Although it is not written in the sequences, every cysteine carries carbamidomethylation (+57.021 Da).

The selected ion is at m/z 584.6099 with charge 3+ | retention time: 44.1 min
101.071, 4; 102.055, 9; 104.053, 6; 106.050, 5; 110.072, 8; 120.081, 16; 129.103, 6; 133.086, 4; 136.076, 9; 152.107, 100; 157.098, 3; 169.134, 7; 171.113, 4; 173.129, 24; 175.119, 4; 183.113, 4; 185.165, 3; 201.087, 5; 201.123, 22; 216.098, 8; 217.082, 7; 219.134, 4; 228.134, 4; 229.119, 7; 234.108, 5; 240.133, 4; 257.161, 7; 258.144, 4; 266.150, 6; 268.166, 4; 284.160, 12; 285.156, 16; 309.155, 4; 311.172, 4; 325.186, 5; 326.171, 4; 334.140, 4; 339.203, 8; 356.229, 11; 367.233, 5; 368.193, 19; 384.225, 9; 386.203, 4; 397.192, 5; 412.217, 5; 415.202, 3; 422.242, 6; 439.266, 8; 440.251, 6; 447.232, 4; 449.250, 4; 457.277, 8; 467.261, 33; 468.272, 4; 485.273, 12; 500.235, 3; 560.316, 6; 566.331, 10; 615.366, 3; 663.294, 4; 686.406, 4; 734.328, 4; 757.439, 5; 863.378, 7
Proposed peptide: VETDFAAEVAAMSK(+68.03)QS
Probability correct: 90%
Mods: crotonylation on K14; Molecular formula: C75H118N18O28S; Theoretical neutral mass: 1750.8084 Da; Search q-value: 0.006; From protein: Elongation factor Ts (tsf, P0A6P3); Position in protein: 268-283; Protein's organism: Escherichia coli; Neutral mass: 1750.808 Da
Explained peaks: 101.071 [Imm-Q], 102.055 [Imm-E], 104.053 [Imm-M], 106.050 [y1], 120.081 [Imm-F], 201.123 [a2], 216.098 [y2-H2O], 217.082 [y2-NH3], 229.119 [b2], 234.108 [y2], 412.217 [y3-H2O], 500.235 [y4-NH3], 663.294 [b6], 734.328 [b7], 863.378 [b8]

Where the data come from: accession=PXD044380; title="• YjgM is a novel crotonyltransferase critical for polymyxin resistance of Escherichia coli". The sample material stems from Escherichia coli. Whole-cell protein digested with trypsin; crotonyl-lysine peptides enriched with anti-crotonyl resin; nanoLC on a 15 cm C18 column with a 40 min gradient; NSI Q Exactive Plus MS/MS. Experimental condition: material: whole-cell protein; genotype: wild type; extract: crotonyl-lysine peptide enrichment. Digestion was done with trypsin. Fragmentation mode: HCD.